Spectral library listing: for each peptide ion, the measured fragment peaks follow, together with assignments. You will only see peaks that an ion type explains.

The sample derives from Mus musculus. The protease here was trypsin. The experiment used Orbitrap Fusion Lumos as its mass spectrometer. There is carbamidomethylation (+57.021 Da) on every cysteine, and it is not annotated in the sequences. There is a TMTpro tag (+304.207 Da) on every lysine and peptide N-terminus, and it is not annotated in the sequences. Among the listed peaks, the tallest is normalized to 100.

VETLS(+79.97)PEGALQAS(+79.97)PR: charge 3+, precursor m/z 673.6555
175.1187 16 y1
199.1075 9 internal PE-CO
227.1023 8 internal PE
255.1449 7 y2-NH3
272.1714 81 y2
284.1237 9 internal PEG
305.2141 10 intact tag
341.1928 10 y3-H3PO4
376.2875 9 a1
404.2825 38 b1
412.2298 42 y4-H3PO4
505.3298 7 a2
510.2069 6 y4
533.3248 73 b2
540.2883 26 y5-H3PO4
606.3771 8 a3
616.3618 21 b3-H2O
620.2547 7 y5-H2O
621.2388 9 y5-NH3
634.3723 73 b3
653.3722 61 y6-H3PO4
724.4084 22 y7-H3PO4
747.4561 16 b4
751.3480 9 y6
781.4300 100 y8-H3PO4
816.4771 62 b5-H3PO4
879.4064 18 y8
910.4719 52 y9-H3PO4
913.5305 31 b6-H3PO4
990.4375 6 y9-H2O
1007.5256 20 y10-H3PO4
1042.5721 46 b7-H3PO4
1099.5944 94 b8-H3PO4
1170.6301 44 b9-H3PO4
1283.7152 6 b10-H3PO4
Match probability: 99%

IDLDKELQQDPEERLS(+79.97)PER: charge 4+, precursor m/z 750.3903
175.1187 15 y1
227.1023 2 internal PE
305.2143 6 intact tag
401.2139 18 y3
418.2979 5 b1
470.2352 3 y4-H3PO4
533.3249 9 b2
583.3195 3 y5-H3PO4
646.4050 3 b3
739.4198 5 y6-H3PO4
761.4349 8 b4
868.4627 15 y7-H3PO4
1094.5573 100 y9-H3PO4
1192.5355 12 y9
1193.7378 5 b5
1322.7800 15 b6
1435.8635 7 b7
1563.9216 6 b8
1691.9786 2 b9
1788.9825 3 b10-H2O
1807.0059 42 b10
2140.1306 5 y15-H3PO4
2318.2451 3 b14
2368.2312 6 y17-H3PO4
2483.2656 4 y18-H3PO4
2500.3503 10 b16-H3PO4
2998.5376 6 precursor
Match probability: 99%

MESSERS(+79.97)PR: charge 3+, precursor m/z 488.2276
112.0866 11 R-NH3 immonium
157.1082 4 y1-H2O
158.0921 8 y1-NH3
175.1186 53 y1
254.1607 3 y2-H2O
255.1448 10 y2-NH3
272.1714 100 y2
305.2142 16 intact tag
341.1929 8 y3-H3PO4
436.2547 23 b1
565.2976 21 b2
634.3207 5 b3-H2O
652.3284 9 b3
739.3638 5 b4
800.3995 14 y7-H3PO4
1024.5055 12 b6
1093.5270 27 b7-H3PO4
1462.6595 4 precursor
Match probability: 99%